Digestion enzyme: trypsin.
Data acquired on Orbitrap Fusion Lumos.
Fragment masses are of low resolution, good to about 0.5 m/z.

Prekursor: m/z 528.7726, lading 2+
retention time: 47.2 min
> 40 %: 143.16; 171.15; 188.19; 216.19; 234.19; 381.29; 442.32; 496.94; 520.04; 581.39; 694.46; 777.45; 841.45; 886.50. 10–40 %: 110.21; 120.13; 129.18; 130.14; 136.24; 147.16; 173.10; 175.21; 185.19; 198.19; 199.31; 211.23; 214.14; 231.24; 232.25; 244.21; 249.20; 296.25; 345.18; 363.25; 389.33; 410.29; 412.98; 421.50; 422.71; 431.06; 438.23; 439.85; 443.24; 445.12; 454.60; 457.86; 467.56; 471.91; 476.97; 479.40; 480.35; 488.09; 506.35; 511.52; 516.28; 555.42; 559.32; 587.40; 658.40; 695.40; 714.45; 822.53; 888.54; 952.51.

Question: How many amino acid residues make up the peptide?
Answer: 9 residues in total.

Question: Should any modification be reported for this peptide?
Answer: Yes. On the peptide: oxidation on M3.

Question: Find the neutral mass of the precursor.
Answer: 1055.531 Da, where the mass equals 2 times (m/z − 1.00728).

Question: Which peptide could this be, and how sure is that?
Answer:
* NTM(ox)LTVFSK | very strong, 99%

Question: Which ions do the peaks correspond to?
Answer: 120.13 is immonium F, 129.18 is y1-H2O, 147.16 is y1, 188.19 is a2, 198.19 is b2-H2O, 216.19 is b2, 234.19 is y2, 345.18 is b3-H2O, 363.25 is b3 or y3-H2O, 381.29 is y3, 421.50 is y7²⁺, 471.91 is y8²⁺, 480.35 is y4, 520.04 is precursor-H2O²⁺, 559.32 is b5-H2O, 581.39 is y5, 658.40 is b6-H2O, 694.46 is y6, 695.40 is y6 iso1, 841.45 is y7

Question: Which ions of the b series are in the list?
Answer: b2.

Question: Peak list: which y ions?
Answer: y1, y2, y3, y4, y5, y6, y7 and y8.